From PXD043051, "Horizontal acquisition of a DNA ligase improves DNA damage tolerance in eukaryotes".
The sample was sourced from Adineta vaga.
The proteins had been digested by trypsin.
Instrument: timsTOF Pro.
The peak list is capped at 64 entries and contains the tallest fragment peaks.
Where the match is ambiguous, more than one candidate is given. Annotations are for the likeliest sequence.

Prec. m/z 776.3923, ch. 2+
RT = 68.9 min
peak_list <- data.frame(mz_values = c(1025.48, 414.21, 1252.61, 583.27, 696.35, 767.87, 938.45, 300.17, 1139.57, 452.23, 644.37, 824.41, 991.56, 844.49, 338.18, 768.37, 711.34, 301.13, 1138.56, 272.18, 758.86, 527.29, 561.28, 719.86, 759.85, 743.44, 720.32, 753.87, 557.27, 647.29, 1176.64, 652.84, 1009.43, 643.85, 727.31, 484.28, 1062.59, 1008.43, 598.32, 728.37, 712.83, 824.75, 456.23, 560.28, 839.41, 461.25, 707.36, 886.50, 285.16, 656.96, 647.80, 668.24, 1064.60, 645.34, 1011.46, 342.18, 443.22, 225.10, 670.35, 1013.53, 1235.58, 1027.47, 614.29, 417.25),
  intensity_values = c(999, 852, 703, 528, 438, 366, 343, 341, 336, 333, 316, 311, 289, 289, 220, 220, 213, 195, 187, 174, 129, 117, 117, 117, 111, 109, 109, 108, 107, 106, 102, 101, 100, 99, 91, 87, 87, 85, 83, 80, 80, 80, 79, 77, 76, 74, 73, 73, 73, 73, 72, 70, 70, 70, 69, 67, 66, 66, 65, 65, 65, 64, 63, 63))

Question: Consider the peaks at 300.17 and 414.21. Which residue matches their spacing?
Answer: The step is 114.04; asparagine (N) has residue mass 114.04 and matches it.

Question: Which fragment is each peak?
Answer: 338.18 y2, 452.23 y3, 583.27 y4, 696.35 y5, 824.41 y6, 938.45 y7, 1025.48 y8, 1138.56 y9, 1252.61 y10, 719.86 y11^2, 300.17 b2, 414.21 b3, 527.29 b4, 728.37 b6, 561.28 y9-NH3^2, 1235.58 y10-NH3, 711.34 b6-NH3, 839.41 b7-NH3, 272.18 a2, 767.87 parent-NH3^2, 301.13 WN internal, 443.22 LSNQ internal

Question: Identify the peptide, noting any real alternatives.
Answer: LWNLSNQLMNYR
Confidence: very high, 99%
Other possibilities: none found

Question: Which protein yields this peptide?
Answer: thioredoxin-disulfide reductase (NADPH) (JYZ213_LOCUS8723, A0A813WVC4, Adineta steineri), residues 539 to 550; it is shared, with other genes numbering 5.

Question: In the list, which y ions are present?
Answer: y2, y3, y4, y5, y6, y7, y8, y9, y10 and y11.